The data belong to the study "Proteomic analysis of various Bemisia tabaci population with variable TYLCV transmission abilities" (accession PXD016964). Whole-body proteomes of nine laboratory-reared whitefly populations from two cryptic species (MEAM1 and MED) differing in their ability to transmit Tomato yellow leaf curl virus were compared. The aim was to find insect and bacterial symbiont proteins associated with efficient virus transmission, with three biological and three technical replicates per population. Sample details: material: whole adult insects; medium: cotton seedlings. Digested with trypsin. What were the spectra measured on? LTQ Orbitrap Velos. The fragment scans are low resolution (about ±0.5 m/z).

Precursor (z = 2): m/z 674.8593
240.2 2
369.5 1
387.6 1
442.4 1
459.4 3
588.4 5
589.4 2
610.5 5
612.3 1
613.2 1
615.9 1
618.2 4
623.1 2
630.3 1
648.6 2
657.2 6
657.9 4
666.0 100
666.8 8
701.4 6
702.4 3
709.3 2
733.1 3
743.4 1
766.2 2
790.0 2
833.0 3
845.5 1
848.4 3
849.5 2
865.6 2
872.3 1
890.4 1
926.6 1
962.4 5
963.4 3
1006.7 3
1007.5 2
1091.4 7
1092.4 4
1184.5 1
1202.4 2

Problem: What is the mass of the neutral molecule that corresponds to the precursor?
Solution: A neutral mass of 1347.704 Da follows from (m/z − 1.00728) × 2.

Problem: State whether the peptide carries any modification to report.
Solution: No modification to report.

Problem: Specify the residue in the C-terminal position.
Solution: K, lysine.

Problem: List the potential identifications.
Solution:
1. EKENFLEQLAK, probability 0.99

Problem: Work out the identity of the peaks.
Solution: 459.4 -> y4, 588.4 -> y5, 589.4 -> y5 isotope, 610.5 -> y10^2, 666.0 -> precursor-H2O^2, 701.4 -> y6, 702.4 -> y6 isotope, 848.4 -> y7, 849.5 -> y7 isotope, 962.4 -> y8, 963.4 -> y8 isotope, 1091.4 -> y9, 1092.4 -> y9 isotope

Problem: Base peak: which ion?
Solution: The peak at m/z 666.0 is the ion precursor-H2O^2, which here means the whole peptide after loss of water.

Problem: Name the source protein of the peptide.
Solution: Large ribosomal subunit protein uL18 (BEMITA_LOCUS7033, A0A9P0G4Y8), residues 283 to 293.

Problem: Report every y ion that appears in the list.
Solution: y4, y5, y6, y7, y8, y9 and y10.

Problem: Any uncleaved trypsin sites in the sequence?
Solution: 1: after K2.